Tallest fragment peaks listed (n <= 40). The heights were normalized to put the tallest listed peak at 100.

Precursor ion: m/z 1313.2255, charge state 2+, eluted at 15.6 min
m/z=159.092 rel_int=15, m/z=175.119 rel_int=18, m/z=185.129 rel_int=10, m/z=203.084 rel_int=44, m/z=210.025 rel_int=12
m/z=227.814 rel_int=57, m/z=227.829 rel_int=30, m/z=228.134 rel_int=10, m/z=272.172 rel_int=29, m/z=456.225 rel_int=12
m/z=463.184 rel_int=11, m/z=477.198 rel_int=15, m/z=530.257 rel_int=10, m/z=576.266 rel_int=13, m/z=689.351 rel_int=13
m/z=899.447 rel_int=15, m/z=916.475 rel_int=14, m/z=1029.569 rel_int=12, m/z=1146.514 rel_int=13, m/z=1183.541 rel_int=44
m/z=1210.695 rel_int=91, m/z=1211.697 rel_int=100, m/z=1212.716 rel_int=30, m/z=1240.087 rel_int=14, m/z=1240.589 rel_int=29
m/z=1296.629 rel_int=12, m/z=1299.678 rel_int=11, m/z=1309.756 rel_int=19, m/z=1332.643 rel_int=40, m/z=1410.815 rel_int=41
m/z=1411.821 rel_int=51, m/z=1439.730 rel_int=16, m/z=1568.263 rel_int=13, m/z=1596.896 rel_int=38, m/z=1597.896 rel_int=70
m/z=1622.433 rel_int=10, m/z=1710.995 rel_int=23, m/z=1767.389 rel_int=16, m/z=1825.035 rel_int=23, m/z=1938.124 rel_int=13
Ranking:
1. LAEFDLLNIWTVPIASTVWAIPR | highly likely
PTMs: none
Theoretical neutral mass: 2624.4366 Da
Matched intensity: 54%
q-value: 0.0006
Precursor neutral mass: 2624.436 Da
Residues the ladder does not order: L1-A2, E3-D5, L7-N8, P13-I21
Assigned peaks: 1211.697 is y11 isotope; 1210.695 is y11; 1597.896 is y14 isotope; 1411.821 is y13 isotope; 1410.815 is y13; 1596.896 is y14; 272.172 is y2; 1309.756 is y12; 175.119 is y1; 899.447 is b8-NH3; 159.092 is imm(W); 916.475 is b8; 576.266 is b5; 689.351 is b6; 1029.569 is b9; 463.184 is internal AEFD; 1299.678 is b11-NH3; 185.129 is b2

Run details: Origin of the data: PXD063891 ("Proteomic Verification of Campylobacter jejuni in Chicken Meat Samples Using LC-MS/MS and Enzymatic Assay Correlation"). The sample: material: bacterial colonies isolated from retail chicken meat; medium: selective agar, microaerobic, 37 °C; extract: whole-cell lysate, in-gel trypsin digest. The proteins were cleaved with trypsin. The instrument was Orbitrap Exploris 240.